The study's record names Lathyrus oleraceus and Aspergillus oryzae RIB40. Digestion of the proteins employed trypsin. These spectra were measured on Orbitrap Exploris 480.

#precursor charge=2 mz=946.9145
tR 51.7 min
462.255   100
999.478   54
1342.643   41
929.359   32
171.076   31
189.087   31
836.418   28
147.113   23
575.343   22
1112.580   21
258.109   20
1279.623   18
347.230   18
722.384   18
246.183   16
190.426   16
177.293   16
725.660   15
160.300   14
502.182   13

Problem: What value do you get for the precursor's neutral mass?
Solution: The m/z less the proton mass (1.00728), all multiplied by 2, is 1891.814 Da.

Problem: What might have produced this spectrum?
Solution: STSGSMDDLYNM[Oxidation]IN[Deamidated]TVK
Assignment confidence: 98%

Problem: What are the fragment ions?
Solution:
  147.113 y1
  171.076 b2-H2O
  189.087 b2
  246.183 y2
  258.109 b3-H2O
  347.230 y3
  462.255 y4
  575.343 y5
  722.384 y6
  836.418 y7
  999.478 y8
  1112.580 y9
  1342.643 y11

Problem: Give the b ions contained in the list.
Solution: b2.

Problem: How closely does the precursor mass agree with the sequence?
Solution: The calculated m/z equals 946.9162; accordingly, the error equals -1.8 ppm.